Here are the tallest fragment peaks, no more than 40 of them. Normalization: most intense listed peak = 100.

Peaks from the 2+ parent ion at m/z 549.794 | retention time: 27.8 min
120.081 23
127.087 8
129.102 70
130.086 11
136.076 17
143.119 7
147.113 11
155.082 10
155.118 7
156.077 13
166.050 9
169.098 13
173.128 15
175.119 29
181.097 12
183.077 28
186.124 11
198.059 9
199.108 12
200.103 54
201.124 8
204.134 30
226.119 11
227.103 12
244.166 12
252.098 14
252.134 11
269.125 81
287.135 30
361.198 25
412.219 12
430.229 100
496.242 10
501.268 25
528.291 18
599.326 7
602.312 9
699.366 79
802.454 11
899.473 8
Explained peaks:
147.11 → y1 +K
204.13 → y2 +G
430.23 → y4 +PE
501.27 → y5 +A
602.31 → y6 +T
699.37 → y7 +P
899.47 → y9 +SI
200.10 → b2 +AQ
287.14 → b3 +S
129.10 → y1-H2O
130.09 → y1-NH3
186.12 → y2-H2O
412.22 → y4-H2O
183.08 → b2-NH3
269.13 → b3-H2O
169.10 → internal AP
173.13 → internal SI-CO
181.10 → internal PT-H2O
199.11 → internal PT
201.12 → internal SI
227.10 → internal PE
496.24 → internal PTAPE
Matches:
1. AQSIPTAPEGK [near certain, 99%]
PTMs: none | Share of listed intensity explained: 73% | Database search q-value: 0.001 | Observed mass: 1097.573 Da | Specificity: one end was not made by the enzyme | Residues the ladder does not order: A1-Q2, P8-E9

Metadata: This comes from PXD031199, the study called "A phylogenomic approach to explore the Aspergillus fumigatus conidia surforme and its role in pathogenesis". Sample conditions: material: conidial surface peptides (trypsin shaving); medium: potato dextrose agar. Digestion was done with trypsin. The spectra were recorded on Q Exactive HF.